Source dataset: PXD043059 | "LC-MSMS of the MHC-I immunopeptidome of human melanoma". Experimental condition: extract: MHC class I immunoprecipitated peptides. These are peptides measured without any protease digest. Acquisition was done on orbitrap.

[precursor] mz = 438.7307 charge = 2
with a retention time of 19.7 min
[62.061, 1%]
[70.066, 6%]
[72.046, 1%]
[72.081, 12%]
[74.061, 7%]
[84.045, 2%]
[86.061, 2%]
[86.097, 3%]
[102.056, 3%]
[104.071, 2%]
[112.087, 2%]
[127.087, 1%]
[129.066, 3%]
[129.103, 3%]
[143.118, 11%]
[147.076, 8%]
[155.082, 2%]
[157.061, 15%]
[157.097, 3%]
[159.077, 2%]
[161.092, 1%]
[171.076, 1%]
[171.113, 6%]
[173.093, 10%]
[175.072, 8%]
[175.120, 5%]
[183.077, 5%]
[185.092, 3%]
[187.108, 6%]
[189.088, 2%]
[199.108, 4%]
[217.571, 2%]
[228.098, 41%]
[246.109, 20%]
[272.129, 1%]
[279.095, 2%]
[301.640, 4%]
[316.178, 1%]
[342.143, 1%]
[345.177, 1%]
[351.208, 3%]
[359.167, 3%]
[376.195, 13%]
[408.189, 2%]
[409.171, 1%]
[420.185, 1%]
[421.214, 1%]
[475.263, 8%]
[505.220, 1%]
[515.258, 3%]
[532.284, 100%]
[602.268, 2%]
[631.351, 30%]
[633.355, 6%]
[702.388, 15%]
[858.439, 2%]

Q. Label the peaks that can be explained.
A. [(175.120, "y1"), (376.195, "y3"), (475.263, "y4"), (532.284, "y5"), (631.351, "y6"), (316.178, "y6 2+"), (702.388, "y7"), (175.072, "b2"), (246.109, "b3"), (345.177, "b4"), (359.167, "y3-NH3"), (515.258, "y5-NH3"), (157.061, "b2-H2O"), (228.098, "b3-H2O"), (147.076, "a2"), (129.103, "internal VG-CO"), (143.118, "internal AV-CO"), (157.097, "internal VG"), (159.077, "internal SA"), (171.113, "internal AV"), (187.108, "internal VS"), (72.081, "imm V"), (112.087, "imm R-NH3")]

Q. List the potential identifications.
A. SSAVGVSNR (0.99)